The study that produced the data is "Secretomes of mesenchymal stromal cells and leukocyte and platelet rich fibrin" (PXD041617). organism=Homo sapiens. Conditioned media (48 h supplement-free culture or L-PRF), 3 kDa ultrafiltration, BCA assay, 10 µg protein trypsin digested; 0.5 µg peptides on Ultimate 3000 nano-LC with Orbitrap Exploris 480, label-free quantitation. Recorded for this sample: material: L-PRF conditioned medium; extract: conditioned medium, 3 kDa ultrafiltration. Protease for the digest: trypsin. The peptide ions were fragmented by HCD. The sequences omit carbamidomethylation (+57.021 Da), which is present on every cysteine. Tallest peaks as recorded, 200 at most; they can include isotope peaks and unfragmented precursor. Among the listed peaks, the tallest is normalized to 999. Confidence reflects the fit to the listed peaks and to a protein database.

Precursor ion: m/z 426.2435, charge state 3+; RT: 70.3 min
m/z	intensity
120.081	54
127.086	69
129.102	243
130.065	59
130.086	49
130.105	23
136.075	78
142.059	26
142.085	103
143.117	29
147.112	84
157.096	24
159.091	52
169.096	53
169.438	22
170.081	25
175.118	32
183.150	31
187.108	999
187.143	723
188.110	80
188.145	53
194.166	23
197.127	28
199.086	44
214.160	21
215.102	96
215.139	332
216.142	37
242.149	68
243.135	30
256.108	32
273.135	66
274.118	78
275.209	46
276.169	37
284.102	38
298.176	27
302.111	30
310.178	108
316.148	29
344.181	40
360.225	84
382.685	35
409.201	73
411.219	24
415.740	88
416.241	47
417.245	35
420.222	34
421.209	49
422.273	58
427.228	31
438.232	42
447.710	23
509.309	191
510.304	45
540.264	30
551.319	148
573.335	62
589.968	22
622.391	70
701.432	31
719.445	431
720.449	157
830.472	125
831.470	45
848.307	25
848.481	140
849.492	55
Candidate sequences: {"DVTLEPLSFKK": "almost certain, 99%"}
Theoretical neutral mass: 1275.7075 Da
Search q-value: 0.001
From protein: Coagulation factor XIII A chain (F13A1, P00488)
Residues: 575-585
Measured neutral mass: 1275.709 Da
Peptide ends: one end was not made by the enzyme
Order not fixed by the main ion series: D1-V2
What each peak is:
a2 187.108
internal TL-CO 187.143
y6 719.445
internal TL 215.139
y1-H2O 129.102
y4 509.309
y6 iso1 720.449
y7 848.481
y7-H2O 830.472
b2 215.102
y7-H2O++ 415.740
y6++ 360.225
y1 147.112
a2 iso1 188.110
y5 622.391
internal PLSFK 573.335
y3 422.273
y7 iso1 849.492
immonium F 120.081
internal TL-CO iso1 188.145
y1-NH3 130.086
y7-H2O++ iso1 416.241
y2 275.209
y7-H2O iso1 831.470
internal TLE 344.181
internal FK 276.169
internal TL iso1 216.142
y6-H2O 701.432
internal LE 243.135
b5-H2O 540.264
b3 316.148
internal TL-H2O 197.127
internal PLS 298.176
b4-H2O 411.219
y1-H2O iso1 130.105